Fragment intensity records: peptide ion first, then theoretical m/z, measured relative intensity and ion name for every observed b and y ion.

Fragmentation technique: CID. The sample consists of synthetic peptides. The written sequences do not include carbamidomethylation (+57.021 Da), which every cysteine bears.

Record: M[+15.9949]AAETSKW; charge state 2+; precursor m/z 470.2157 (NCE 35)
205.097  510 y1
219.080  744 b2
290.117  446 b3
325.661  21 y5^2
333.192  128 y2
361.179  21 y6^2
368.171  106 b7^2
396.698  85 y7^2
419.159  468 b4
420.224  361 y3
520.207  149 b5
521.272  638 y4
607.239  191 b6
650.314  829 y5
721.352  999 y6
735.334  808 b7
792.389  106 y7

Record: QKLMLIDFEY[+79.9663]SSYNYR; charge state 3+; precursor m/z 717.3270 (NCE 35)
308.148  10 y4^2
338.182  300 y2
351.664  30 y5^2
370.245  30 b3
395.180  40 y6^2
421.744  40 b7^2
452.225  529 y3
495.278  60 b8^2
501.285  90 b4
516.695  50 y7^2
559.799  180 b9^2
581.216  400 y8^2
614.369  100 b5
615.289  919 y4
654.750  739 y9^2
681.314  290 b10^2
702.321  749 y5
712.264  10 y10^2
724.830  10 b11^2
727.453  220 b6
768.806  350 y11^2
789.353  999 y6
825.348  450 y12^2
842.480  240 b7
890.868  30 y13^2
906.899  150 b14^2
947.410  60 y14^2
988.431  50 b15^2
989.549  110 b8
1011.458  30 y15^2
1032.382  500 y7
1118.591  40 b9
1161.425  130 y8
1308.493  20 y9
1423.520  30 y10

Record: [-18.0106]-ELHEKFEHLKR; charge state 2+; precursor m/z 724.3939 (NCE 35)
303.214  80 y2
341.703  50 y5^2
362.182  509 b3
415.238  20 y6^2
416.298  130 y3
479.285  40 y7^2
491.225  629 b4
516.749  20 b8^2
543.806  80 y8^2
553.357  549 y4
573.291  50 b9^2
612.336  470 y9^2
619.320  270 b5
637.338  70 b10^2
668.878  10 y10^2
682.399  529 y5
766.388  120 b6
829.468  999 y6
895.431  330 b7
957.563  859 y7
1032.490  150 b8
1086.605  320 y8
1145.574  270 b9
1273.669  410 b10

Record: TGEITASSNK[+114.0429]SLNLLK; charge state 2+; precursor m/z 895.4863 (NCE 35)
260.197  40 y2
288.119  100 b3
373.281  120 y3
401.203  110 b4
487.324  270 y4
502.251  100 b5
522.314  20 y8^2
552.270  10 b10^2
565.830  30 y9^2
573.288  130 b6
600.408  200 y5
609.346  80 y10^2
644.865  60 y11^2
652.328  20 b12^2
660.320  40 b7
687.440  500 y6
695.388  330 y12^2
709.350  40 b13^2
747.352  40 b8
751.930  340 y13^2
765.892  100 b14^2
816.452  100 y14^2
822.434  130 b15^2
844.963  70 y15^2
861.395  40 b9
929.578  210 y7
1043.621  270 y8
1103.533  220 b10
1130.653  549 y9
1190.565  80 b11
1217.685  999 y10
1288.722  500 y11
1303.649  160 b12
1389.770  440 y12
1417.692  100 b13
1502.854  20 y13
1530.776  140 b14
1643.860  80 b15

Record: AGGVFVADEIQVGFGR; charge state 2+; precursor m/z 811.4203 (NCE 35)
232.140  40 y2
285.156  50 b4
379.209  160 y3
432.224  160 b5
436.230  739 y4
453.246  10 y8^2
531.293  310 b6
535.299  559 y5
546.278  10 y10^2
602.330  170 b7
663.357  529 y6
669.346  160 y12^2
717.357  120 b8
718.880  80 y13^2
747.391  80 y14^2
776.441  300 y7
846.399  170 b9
905.484  190 y8
959.483  380 b10
1020.511  549 y9
1087.542  350 b11
1091.548  999 y10
1186.610  559 b12
1190.616  360 y11
1243.632  160 b13
1337.685  270 y12
1390.700  190 b14
1447.722  30 b15
1493.775  10 y14

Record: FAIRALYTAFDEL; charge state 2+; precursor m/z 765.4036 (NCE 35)
261.145  20 y2
376.171  110 y3
488.298  60 b4
504.287  40 b9^2
523.240  190 y4
559.335  60 b5
577.821  80 b10^2
594.277  170 y5
599.809  20 y10^2
635.335  260 b11^2
656.351  50 y11^2
672.419  639 b6
691.869  20 y12^2
695.325  470 y6
699.856  999 b12^2
835.482  779 b7
858.388  420 y7
936.530  380 b8
971.472  40 y8
1007.567  639 b9
1042.509  40 y9
1154.636  539 b10
1198.610  30 y10
1269.663  250 b11
1311.694  10 y11
1398.705  40 b12

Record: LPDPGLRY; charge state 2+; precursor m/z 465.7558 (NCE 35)
182.081  20 y1
211.144  60 b2
303.174  100 y5^2
326.171  270 b3
338.182  20 y2
360.687  80 y6^2
375.219  40 b7^2
409.214  999 y7^2
451.266  20 y3
508.288  50 y4
605.341  759 y5
720.367  210 y6
749.430  20 b7
817.420  80 y7

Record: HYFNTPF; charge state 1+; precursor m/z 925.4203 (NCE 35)
263.139  20 y2
301.130  220 b2
364.187  30 y3
448.198  90 b3
562.241  200 b4
625.298  60 y5
663.289  999 b5
760.341  40 b6
788.361  40 y6

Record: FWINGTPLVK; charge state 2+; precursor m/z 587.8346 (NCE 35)
334.155  619 b2
421.261  10 y8^2
447.239  110 b3
456.318  170 y4
514.300  90 y9^2
557.366  60 y5
561.282  80 b4
614.387  160 y6
618.303  20 b5
719.351  50 b6
728.430  559 y7
841.514  999 y8
1027.594  20 y9
1028.556  50 b9

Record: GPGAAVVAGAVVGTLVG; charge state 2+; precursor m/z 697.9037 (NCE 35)
446.261  222 y5
453.246  333 b6
545.329  777 y6
552.314  666 b7
623.351  555 b8
644.398  333 y7
680.373  222 b9
751.410  333 b10
772.456  444 y9
843.493  666 y10
850.478  999 b11
942.562  333 y11
949.547  777 b12
1107.616  333 b14
1220.700  999 b15

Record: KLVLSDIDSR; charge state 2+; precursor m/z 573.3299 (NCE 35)
175.119  10 y1
242.186  40 b2
262.151  769 y2
341.255  70 b3
377.178  20 y3
454.339  120 b4
490.262  120 y4
541.371  50 b5
605.289  90 y5
656.398  110 b6
692.321  320 y6
769.482  30 b7
805.405  370 y7
884.509  999 b8
904.473  450 y8
1017.557  310 y9

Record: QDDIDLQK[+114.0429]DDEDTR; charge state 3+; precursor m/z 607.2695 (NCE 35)
175.119  20 y1
244.093  50 b2
260.622  20 y4^2
276.167  749 y2
318.135  50 y5^2
359.120  100 b3
375.649  30 y6^2
391.194  130 y3
472.204  100 b4
496.718  999 y7^2
520.236  320 y4
535.759  130 b8^2
560.747  589 y8^2
587.231  220 b5
593.273  140 b9^2
617.289  869 y9^2
635.263  380 y5
650.786  60 b10^2
674.802  839 y10^2
700.315  100 b6
715.307  110 b11^2
731.344  200 y11^2
750.290  599 y6
772.821  310 b12^2
788.858  450 y12^2
823.345  40 b13^2
828.373  170 b7
846.371  170 y13^2
992.428  150 y7

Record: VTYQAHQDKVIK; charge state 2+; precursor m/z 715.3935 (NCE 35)
260.197  45 y2
359.265  159 y3
364.187  68 b3
365.727  23 y6^2
434.256  11 y7^2
472.217  79 b8^2
487.360  318 y4
492.245  34 b4
533.804  170 y9^2
536.265  114 b9^2
563.282  148 b5
585.799  170 b10^2
602.387  159 y5
615.336  590 y10^2
642.341  783 b11^2
665.859  999 y11^2
700.341  556 b6
730.446  170 y6
828.400  114 b7
867.505  477 y7
938.542  318 y8
943.427  250 b8
1066.600  204 y9
1071.522  68 b9
1170.590  182 b10
1229.664  23 y10
1283.674  386 b11

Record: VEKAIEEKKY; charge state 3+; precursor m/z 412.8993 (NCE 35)
182.081  40 y1
229.118  150 b2
284.160  170 y4^2
310.176  60 y2
335.692  50 b6^2
357.213  30 b3
405.224  60 y6^2
428.250  10 b4
440.742  110 y7^2
464.261  20 b8^2
504.790  999 y8^2
528.308  170 b9^2
541.334  30 b5
567.314  50 y4
569.311  629 y9^2
670.377  60 b6
696.356  30 y5
809.440  10 y6
880.477  40 y7
927.515  10 b8